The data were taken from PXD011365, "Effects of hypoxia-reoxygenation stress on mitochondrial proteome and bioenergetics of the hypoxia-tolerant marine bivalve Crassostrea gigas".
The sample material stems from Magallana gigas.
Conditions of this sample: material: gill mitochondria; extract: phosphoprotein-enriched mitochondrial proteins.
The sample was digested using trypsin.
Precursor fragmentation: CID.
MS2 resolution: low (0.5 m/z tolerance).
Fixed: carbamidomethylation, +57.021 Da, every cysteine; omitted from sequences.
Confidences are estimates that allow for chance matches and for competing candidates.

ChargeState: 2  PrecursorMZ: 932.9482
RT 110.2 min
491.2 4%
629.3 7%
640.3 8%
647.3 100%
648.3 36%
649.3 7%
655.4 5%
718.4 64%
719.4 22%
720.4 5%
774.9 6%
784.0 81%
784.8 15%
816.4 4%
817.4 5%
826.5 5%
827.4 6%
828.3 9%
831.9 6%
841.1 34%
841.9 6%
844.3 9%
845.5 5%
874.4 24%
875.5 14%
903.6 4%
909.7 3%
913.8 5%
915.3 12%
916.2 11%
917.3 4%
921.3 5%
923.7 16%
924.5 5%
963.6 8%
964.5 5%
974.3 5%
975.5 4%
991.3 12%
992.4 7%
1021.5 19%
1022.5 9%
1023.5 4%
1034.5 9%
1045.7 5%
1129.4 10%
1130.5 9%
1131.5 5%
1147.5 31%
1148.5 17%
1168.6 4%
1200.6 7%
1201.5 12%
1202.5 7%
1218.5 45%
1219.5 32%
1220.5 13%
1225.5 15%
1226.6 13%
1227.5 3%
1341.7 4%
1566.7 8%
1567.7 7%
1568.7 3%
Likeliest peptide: AINPEN[+0.9840]GFFGVAPGTNMK
Conf.: probable, 95%
Other contenders: -
Cleavages seen: 9 of 17; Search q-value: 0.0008; Stretches of unproven order: A1-I2, P4-N6, P13-K18
Identified fragments: 629.3 -> y6-H2O, 640.3 -> b6, 647.3 -> y6, 648.3 -> y6 isotope, 718.4 -> y7, 719.4 -> y7 isotope, 784.0 -> y15(2+), 816.4 -> a8, 817.4 -> y8, 826.5 -> b8-H2O, 827.4 -> b8-NH3, 841.1 -> y16(2+), 844.3 -> b8, 874.4 -> y9, 875.5 -> y9 isotope, 923.7 -> parent-H2O(2+), 974.3 -> b9-NH3, 975.5 -> b9-NH3 isotope, 991.3 -> b9, 992.4 -> b9 isotope, 1021.5 -> y10, 1022.5 -> y10 isotope, 1129.4 -> b11-H2O, 1130.5 -> b11-H2O isotope, 1147.5 -> b11, 1148.5 -> b11 isotope, 1168.6 -> y11, 1200.6 -> b12-H2O, 1201.5 -> b12-NH3, 1202.5 -> b12-NH3 isotope, 1218.5 -> b12, 1219.5 -> b12 isotope, 1225.5 -> y12, 1226.6 -> y12 isotope, 1566.7 -> y15, 1567.7 -> y15 isotope